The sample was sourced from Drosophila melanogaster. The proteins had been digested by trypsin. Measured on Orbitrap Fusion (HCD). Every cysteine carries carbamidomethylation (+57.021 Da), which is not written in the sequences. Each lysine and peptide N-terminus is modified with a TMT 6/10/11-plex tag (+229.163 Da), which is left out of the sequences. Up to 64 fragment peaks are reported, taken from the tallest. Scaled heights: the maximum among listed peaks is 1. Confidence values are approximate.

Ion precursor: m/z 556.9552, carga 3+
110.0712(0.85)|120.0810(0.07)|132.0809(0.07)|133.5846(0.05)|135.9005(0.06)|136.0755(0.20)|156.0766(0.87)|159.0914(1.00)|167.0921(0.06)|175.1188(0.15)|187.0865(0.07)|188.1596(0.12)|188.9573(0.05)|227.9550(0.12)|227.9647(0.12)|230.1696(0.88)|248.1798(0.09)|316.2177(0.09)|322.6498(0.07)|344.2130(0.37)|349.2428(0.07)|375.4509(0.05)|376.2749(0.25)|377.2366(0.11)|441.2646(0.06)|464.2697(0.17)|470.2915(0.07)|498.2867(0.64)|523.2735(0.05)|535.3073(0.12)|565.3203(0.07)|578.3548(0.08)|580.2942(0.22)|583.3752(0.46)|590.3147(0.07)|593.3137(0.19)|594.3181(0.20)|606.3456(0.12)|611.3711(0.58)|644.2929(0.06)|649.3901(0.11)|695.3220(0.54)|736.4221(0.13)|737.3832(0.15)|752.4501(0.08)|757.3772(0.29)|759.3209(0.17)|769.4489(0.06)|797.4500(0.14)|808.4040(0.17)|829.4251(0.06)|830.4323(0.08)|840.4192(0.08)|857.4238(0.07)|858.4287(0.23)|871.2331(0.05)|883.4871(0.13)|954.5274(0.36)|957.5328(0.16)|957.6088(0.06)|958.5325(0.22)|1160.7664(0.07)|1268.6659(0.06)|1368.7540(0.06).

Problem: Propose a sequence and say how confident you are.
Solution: NPGIWIDGGM(+15.99)HAR (prob. 99%)

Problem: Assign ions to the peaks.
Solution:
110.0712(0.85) immonium H|120.0810(0.07) ?|132.0809(0.07) ?|133.5846(0.05) ?|135.9005(0.06) ?|136.0755(0.20) ?|156.0766(0.87) ?|159.0914(1.00) immonium W|167.0921(0.06) ?|175.1188(0.15) y1+|187.0865(0.07) ?|188.1596(0.12) ?|188.9573(0.05) ?|227.9550(0.12) ?|227.9647(0.12) ?|230.1696(0.88) whole tag|248.1798(0.09) ?|316.2177(0.09) a1+|322.6498(0.07) y6++|344.2130(0.37) b1+|349.2428(0.07) ?|375.4509(0.05) ?|376.2749(0.25) ?|377.2366(0.11) ?|441.2646(0.06) b2+|464.2697(0.17) ?|470.2915(0.07) a3+|498.2867(0.64) b3+|523.2735(0.05) y5-CH4SO+|535.3073(0.12) ?|565.3203(0.07) ?|578.3548(0.08) ?|580.2942(0.22) y6-CH4SO+|583.3752(0.46) a4+|590.3147(0.07) ?|593.3137(0.19) ?|594.3181(0.20) ?|606.3456(0.12) ?|611.3711(0.58) b4+|644.2929(0.06) y6+|649.3901(0.11) ?|695.3220(0.54) y7-CH4SO+|736.4221(0.13) ?|737.3832(0.15) ?|752.4501(0.08) ?|757.3772(0.29) ?|759.3209(0.17) y7+|769.4489(0.06) ?|797.4500(0.14) b5+|808.4040(0.17) y8-CH4SO+|829.4251(0.06) ?|830.4323(0.08) ?|840.4192(0.08) ?|857.4238(0.07) ?|858.4287(0.23) ?|871.2331(0.05) ?|883.4871(0.13) ?|954.5274(0.36) ?|957.5328(0.16) ?|957.6088(0.06) ?|958.5325(0.22) ?|1160.7664(0.07) ?|1268.6659(0.06) ?|1368.7540(0.06) ?.

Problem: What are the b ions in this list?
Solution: b1, b2, b3, b4 and b5.